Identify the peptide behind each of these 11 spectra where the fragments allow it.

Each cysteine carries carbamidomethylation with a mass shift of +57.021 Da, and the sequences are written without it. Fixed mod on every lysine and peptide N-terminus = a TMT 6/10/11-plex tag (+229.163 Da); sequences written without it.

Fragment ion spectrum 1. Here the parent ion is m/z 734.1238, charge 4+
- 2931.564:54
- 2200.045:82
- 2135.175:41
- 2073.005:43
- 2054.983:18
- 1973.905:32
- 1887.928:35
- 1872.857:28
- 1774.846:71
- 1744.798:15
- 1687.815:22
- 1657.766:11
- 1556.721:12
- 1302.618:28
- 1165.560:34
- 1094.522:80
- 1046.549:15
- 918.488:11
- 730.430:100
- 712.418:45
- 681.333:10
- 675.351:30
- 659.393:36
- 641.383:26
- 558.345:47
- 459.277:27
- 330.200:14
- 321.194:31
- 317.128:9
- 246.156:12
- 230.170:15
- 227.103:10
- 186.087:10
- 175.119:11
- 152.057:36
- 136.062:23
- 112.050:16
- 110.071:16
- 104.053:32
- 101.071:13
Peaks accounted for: 175.119 [y1 +R], 246.156 [y2 +A], 1094.522 [y10], 1165.560 [y11 +A], 1302.618 [y12 +H], 1687.815 [y16], 1774.846 [y17 +S], 1887.928 [y18 +L], 2073.005 [y20 +GQ], 459.277 [b3 +ASA], 558.345 [b4 +V], 659.393 [b5 +T], 730.430 [b6 +A], 918.488 [b8 +MG], 1046.549 [b9 +Q], 2054.983 [y20-H2O], 641.383 [b5-H2O], 712.418 [b6-H2O], 186.087 [int GQ], 227.103 [int PE], 317.128 [int MGQ], 101.071 [Q immonium], 104.053 [M immonium], 110.071 [H immonium], 230.170 [whole tag]
Top candidate: ASAVTAMGQLSSQGLHAPTSPEHAEAR 0.99
Molecular formula: C120[13C]4H202N37[15N]O42S
Observed mass: 2932.466 Da

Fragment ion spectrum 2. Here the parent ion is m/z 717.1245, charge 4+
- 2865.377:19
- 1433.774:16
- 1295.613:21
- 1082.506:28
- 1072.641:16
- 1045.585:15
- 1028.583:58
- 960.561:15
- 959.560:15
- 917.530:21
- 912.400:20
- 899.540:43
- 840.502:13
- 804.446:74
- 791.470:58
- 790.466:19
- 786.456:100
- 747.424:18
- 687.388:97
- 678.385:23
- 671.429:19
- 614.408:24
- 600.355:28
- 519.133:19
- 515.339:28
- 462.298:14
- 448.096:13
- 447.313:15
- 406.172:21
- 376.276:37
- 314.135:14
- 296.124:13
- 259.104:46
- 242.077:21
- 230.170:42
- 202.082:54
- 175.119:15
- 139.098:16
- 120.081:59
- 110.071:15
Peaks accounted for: 175.119 [y1 +R], 912.400 [y7], 1082.506 [y9 +GL], 1295.613 [y12 +GGV], 600.355 [b4], 747.424 [b5 +F], 804.446 [b6 +G], 917.530 [b7 +L], 1045.585 [b8 +Q], 296.124 [int PSE-H2O], 314.135 [int PSE], 120.081 [F immonium], 230.170 [whole tag]
Top candidate: ELGAFGLQVPSELGGVGLCNTQYAR 0.90
Molecular formula: C123[13C]4H202N33[15N]O39S
Observed mass: 2864.469 Da

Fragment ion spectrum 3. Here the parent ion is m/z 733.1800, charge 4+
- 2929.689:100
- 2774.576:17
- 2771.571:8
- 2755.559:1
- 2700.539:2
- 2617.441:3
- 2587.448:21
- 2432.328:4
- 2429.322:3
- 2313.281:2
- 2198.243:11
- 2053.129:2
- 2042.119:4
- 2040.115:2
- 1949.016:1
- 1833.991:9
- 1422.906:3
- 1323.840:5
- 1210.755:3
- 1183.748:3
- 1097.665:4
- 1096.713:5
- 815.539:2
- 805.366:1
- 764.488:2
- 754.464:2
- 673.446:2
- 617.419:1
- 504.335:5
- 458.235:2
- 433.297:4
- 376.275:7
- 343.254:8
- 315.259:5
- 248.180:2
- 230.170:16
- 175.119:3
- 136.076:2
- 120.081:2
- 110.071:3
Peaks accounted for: 376.275 [y1 +K], 504.335 [y2 +Q], 617.419 [y3 +I], 764.488 [y4 +F], 1833.991 [y13], 1949.016 [y14 +D], 2587.448 [y18], 343.254 [b1 +L], 1096.713 [b6], 1183.748 [b7 +S], 2053.129 [b14], 2313.281 [b16 +LF], 315.259 [a1], 2929.689 [parent], 754.464 [int PALKD], 120.081 [F immonium], 230.170 [whole tag]
Top candidate: LPALKDSPTQEREELFIQK 0.99
Molecular formula: C124[13C]12H224N29[15N]3O38
Observed mass: 2928.691 Da

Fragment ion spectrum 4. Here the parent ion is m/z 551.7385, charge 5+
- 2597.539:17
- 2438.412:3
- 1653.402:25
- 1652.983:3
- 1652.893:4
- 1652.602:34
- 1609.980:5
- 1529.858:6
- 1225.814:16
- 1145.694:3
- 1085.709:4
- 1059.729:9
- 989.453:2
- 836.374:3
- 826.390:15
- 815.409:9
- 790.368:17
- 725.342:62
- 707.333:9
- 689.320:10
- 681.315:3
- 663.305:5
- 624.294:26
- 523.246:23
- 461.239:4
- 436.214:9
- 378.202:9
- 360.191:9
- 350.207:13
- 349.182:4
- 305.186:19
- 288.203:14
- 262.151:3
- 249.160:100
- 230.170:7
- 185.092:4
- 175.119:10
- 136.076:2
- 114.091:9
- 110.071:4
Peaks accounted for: 175.119 [y1 +R], 1225.814 [y7], 1609.980 [y11], 1145.694 [b7], 1529.858 [b11], 230.170 [whole tag]
Top candidate: ALASEKSPTADAKPAPKR 0.60
Observed mass: 2753.656 Da

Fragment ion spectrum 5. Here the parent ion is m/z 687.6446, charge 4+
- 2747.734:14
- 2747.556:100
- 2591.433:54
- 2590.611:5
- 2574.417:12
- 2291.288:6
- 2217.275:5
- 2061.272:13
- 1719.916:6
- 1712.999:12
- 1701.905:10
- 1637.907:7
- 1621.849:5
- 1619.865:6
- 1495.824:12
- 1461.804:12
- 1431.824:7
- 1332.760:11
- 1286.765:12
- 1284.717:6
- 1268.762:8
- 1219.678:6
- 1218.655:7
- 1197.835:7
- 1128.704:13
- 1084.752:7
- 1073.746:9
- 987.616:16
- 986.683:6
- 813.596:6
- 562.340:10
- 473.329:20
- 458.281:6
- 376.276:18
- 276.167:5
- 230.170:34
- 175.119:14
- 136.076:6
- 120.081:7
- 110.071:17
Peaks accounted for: 175.119 [y1 +R], 987.616 [y6], 1286.765 [y9 +ALD], 1619.865 [y12 +SMD], 458.281 [b2 +LD], 1128.704 [b6], 1461.804 [b9 +SMD], 2217.275 [b14], 1268.762 [y9-H2O], 2747.556 [parent], 230.170 [whole tag]
Top candidate: LDKVVDSMDALDKVVQER 0.90
Molecular formula: C111[13C]12H210N27[15N]3O37S
Observed mass: 2746.549 Da

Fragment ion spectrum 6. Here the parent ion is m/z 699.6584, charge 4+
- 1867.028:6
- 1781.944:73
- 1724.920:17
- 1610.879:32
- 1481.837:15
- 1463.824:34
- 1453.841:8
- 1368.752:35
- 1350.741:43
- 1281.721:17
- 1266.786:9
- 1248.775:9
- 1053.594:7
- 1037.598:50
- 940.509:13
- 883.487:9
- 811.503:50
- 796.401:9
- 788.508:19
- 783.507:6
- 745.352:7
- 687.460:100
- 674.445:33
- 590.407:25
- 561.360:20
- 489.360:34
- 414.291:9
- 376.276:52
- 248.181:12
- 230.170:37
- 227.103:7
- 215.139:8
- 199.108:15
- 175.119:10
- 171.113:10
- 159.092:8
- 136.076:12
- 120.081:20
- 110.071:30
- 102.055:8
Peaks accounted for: 376.276 [y1 +K], 489.360 [y2 +L], 590.407 [y3 +T], 687.460 [y4 +P], 788.508 [y5 +T], 414.291 [b2 +AI], 561.360 [b3 +F], 674.445 [b4 +L], 811.503 [b5 +H], 1037.598 [b7 +PE], 1281.721 [b9 +PF], 1368.752 [b10 +S], 1481.837 [b11 +I], 1610.879 [b12 +E], 1724.920 [b13 +N], 1781.944 [b14 +G], 1350.741 [b10-H2O], 1463.824 [b11-H2O], 783.507 [a5], 1453.841 [a11], 171.113 [int GL], 199.108 [int TP], 215.139 [int LT], 227.103 [int PE], 102.055 [E immonium], 110.071 [H immonium], 120.081 [F immonium], 230.170 [whole tag]
Top candidate: AIFLHPEPFSIENGLLTPTLK 0.99
Molecular formula: C127[13C]8H213N27[15N]2O34
Observed mass: 2794.604 Da

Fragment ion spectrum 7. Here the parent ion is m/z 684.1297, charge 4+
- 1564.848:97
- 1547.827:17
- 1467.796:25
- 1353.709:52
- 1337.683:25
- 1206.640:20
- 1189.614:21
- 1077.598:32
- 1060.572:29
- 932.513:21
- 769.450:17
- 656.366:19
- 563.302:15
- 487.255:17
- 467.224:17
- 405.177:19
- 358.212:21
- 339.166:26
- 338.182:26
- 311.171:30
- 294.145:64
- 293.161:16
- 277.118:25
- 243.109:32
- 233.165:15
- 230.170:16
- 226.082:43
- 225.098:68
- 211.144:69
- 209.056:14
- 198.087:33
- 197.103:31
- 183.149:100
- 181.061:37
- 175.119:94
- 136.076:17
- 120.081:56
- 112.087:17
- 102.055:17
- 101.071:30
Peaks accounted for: 175.119 [y1 +R], 563.302 [b3 +DAF], 1077.598 [y17-NH3 2+], 102.055 [E immonium], 112.087 [R-NH3 immonium], 120.081 [F immonium], 230.170 [whole tag]
Top candidate: DAFPEAIIVKPSDIFGREDR 0.60
Observed mass: 2732.490 Da

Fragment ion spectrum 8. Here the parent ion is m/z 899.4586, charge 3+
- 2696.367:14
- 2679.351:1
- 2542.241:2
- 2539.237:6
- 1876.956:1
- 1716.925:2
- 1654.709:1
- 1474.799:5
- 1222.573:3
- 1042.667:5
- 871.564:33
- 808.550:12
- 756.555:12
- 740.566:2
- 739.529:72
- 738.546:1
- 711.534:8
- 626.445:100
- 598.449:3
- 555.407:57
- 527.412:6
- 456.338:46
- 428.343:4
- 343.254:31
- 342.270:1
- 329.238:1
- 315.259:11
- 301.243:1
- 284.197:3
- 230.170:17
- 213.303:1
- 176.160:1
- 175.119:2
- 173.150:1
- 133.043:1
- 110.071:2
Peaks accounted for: 175.119 [y1 +R], 1222.573 [y9], 1654.709 [y13], 329.238 [b1 +V], 1042.667 [b5], 1474.799 [b9], 1716.925 [b11 +LE], 1876.956 [b12 +C], 301.243 [a1], 2696.367 [parent], 133.043 [C(cam) immonium], 230.170 [whole tag]
Top candidate: VQLKDMGEDLECLCQIMR 0.90
Molecular formula: C107[13C]8H196N28[15N]2O35S4
Observed mass: 2695.354 Da

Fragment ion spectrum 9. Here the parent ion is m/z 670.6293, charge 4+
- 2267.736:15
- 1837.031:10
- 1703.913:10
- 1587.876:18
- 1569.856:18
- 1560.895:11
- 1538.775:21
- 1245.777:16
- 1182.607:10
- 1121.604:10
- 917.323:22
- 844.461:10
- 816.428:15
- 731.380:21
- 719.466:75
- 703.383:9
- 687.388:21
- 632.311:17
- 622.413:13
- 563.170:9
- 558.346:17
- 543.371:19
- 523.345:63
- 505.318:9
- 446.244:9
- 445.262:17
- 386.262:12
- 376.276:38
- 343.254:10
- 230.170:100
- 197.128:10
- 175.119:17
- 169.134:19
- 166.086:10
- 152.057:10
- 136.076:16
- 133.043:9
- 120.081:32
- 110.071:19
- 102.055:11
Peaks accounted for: 376.276 [y1 +K], 505.318 [y2 +E], 1121.604 [y7], 1837.031 [y11], 445.262 [b2 +TN], 1560.895 [y9-NH3], 102.055 [E immonium], 133.043 [C(cam) immonium], 136.076 [Y immonium], 230.170 [whole tag]
Top candidate: TNEGVLCVVKPLNYEEK 0.90
Molecular formula: C111[13C]12H202N25[15N]3O35S
Observed mass: 2678.488 Da

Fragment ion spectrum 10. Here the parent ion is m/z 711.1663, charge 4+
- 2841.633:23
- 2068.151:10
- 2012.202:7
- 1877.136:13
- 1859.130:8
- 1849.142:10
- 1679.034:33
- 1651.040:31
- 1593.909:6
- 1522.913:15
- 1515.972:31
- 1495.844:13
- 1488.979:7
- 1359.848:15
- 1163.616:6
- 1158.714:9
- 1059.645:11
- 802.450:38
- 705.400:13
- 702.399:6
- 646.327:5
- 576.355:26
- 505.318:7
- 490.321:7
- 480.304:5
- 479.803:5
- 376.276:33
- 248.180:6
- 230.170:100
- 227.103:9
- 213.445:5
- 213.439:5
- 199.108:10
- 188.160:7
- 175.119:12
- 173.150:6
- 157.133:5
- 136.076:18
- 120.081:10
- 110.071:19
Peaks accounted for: 376.276 [y1 +K], 505.318 [y2 +E], 576.355 [y3 +A], 705.400 [y4 +E], 802.450 [y5 +P], 1163.616 [y8 +PTY], 479.803 [b4 2+], 1059.645 [b5 +T], 1158.714 [b6 +V], 1515.972 [b7 +K], 1679.034 [b8 +Y], 1877.136 [b10 +PT], 1859.130 [b10-H2O], 1651.040 [a8], 1849.142 [a10], 2841.633 [parent], 199.108 [int PT], 227.103 [int PE], 136.076 [Y immonium], 230.170 [whole tag], 480.304 [b4 2+ M+1]
Top candidate: EKIETVKYPTYPEAEK 0.99
Molecular formula: C120[13C]16H217N23[15N]4O37
Observed mass: 2840.636 Da

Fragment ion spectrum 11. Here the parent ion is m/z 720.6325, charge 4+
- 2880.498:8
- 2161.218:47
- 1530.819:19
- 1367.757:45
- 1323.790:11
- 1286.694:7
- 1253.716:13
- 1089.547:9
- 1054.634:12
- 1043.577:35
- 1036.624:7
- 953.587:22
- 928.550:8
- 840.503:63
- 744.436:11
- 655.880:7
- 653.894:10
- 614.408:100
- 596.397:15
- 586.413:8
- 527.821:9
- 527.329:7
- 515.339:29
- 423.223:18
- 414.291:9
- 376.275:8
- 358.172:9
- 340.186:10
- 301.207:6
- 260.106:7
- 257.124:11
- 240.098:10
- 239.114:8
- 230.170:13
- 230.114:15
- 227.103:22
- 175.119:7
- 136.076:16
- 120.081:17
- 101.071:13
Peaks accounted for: 175.119 [y1 +R], 744.436 [y8], 1089.547 [y12], 928.550 [b4], 1043.577 [b5 +D], 1253.716 [b7 +PL], 1367.757 [b8 +N], 1530.819 [b9 +Y], 120.081 [F immonium], 136.076 [Y immonium], 230.170 [whole tag]
Top candidate: EKPDDPLNYFLGGCAGGLTLGAR 0.90
Molecular formula: C122[13C]8H205N31[15N]2O38S
Observed mass: 2878.501 Da

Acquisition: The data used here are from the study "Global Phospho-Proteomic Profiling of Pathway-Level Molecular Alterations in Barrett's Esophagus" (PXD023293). This sample is of Homo sapiens origin. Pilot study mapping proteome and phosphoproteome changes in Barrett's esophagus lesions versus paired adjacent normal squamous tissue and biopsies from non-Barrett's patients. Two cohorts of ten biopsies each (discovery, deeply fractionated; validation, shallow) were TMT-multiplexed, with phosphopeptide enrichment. The digestion used trypsin. What were the spectra measured on? Q Exactive HF-X. Note that fragments of known charge are reported as if singly charged.